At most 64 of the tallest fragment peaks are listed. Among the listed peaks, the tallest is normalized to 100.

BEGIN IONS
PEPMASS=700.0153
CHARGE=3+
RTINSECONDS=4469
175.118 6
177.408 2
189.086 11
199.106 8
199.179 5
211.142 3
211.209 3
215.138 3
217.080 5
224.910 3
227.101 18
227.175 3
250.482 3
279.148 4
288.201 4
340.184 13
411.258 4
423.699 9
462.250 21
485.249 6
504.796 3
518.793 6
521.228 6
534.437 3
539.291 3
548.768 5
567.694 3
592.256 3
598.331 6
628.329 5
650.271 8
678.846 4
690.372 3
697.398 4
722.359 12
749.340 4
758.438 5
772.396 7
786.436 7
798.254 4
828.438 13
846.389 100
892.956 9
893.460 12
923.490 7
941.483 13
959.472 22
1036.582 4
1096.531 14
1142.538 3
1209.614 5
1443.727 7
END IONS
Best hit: DTPELVSFLHLPVQ[Deamidated]SGSDR
Conf.: secure, 99%
Next best: -
Modifications: deamidation on Q14; Elemental formula: C92H144N24O32; Monoisotopic mass: 2097.0378 Da; Precursor mass error: -6.6 ppm; Matched intensity: 69%; Precursor neutral mass: 2097.024 Da; Residues whose order the peaks leave open: D1-T2, L5-V6, S15-D18
Labelled peaks:
* 846.389 = y8
* 959.472 = y9
* 227.101 = internal PE
* 1096.531 = y10
* 941.483 = y17^2
* 340.184 = internal PEL
* 828.438 = y15^2
* 722.359 = y13^2
* 893.460 = y16^2 M+1
* 189.086 = a2
* 423.699 = y8^2
* 892.956 = y16^2
* 650.271 = y6
* 199.106 = internal TP
* 175.118 = y1
* 521.228 = y5
* 485.249 = internal SFLH
* 1209.614 = y11
* 548.768 = y10^2
* 217.080 = b2
* 749.340 = y7
* 678.846 = y12^2
* 211.142 = internal LP

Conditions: Enzymatic digestion was performed using trypsin. Data were collected with HCD fragmentation on Orbitrap Fusion Lumos.